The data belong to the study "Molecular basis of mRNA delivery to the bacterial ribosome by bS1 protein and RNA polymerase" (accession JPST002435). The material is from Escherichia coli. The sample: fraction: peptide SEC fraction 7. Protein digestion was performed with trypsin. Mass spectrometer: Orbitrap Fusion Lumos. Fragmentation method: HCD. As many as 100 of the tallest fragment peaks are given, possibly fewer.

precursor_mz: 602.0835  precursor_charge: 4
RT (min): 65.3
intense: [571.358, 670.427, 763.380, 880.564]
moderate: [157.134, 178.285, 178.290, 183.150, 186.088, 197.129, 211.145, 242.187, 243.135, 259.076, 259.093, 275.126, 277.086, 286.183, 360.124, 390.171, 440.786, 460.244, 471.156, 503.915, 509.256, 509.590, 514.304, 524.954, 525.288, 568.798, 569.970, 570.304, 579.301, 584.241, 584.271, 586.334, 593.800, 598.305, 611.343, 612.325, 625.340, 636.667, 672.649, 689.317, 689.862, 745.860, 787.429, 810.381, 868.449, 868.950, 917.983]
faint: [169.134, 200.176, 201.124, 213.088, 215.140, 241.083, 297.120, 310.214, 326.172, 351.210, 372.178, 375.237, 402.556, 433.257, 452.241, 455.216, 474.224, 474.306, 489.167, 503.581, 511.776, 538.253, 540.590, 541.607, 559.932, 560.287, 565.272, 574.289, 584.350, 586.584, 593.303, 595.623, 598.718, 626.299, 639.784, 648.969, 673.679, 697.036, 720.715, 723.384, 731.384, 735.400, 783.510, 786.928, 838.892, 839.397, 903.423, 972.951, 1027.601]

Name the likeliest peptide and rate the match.
1. HKGPLNVFENIEM[+15.9949]PLVPVLSR (99%)

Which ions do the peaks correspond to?
571.358 y5, 763.380 b13++, 880.564 y8, 670.427 y6, 509.590 b13+++ isotope, 509.256 b13+++, 568.798 b10++, 625.340 b11++, 286.183 y5++, 689.862 b12++, 579.301 b15+++, 277.086 int. EM[+15.9949], 868.950 b15++ isotope, 440.786 y8++, 917.983 b16++, 183.150 int. PL-CO, 868.449 b15++, 390.171 int. IEM[+15.9949], 612.325 b16+++, 514.304 y9++, 460.244 b12+++, 259.076 int. EM[+15.9949]-H2O, 211.145 int. PL, 197.129 int. VP, 243.135 int. IE, 310.214 int. PLV, 541.607 b14+++, 1027.601 y9, 783.510 y7, 375.237 y3, 560.287 b10-NH3++, 169.134 int. VP-CO, 201.124 int. LS, 511.776 b9++, 215.140 int. IE-CO, 474.306 y4

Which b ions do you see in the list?
b9, b10, b11, b12, b13, b14, b15 and b16.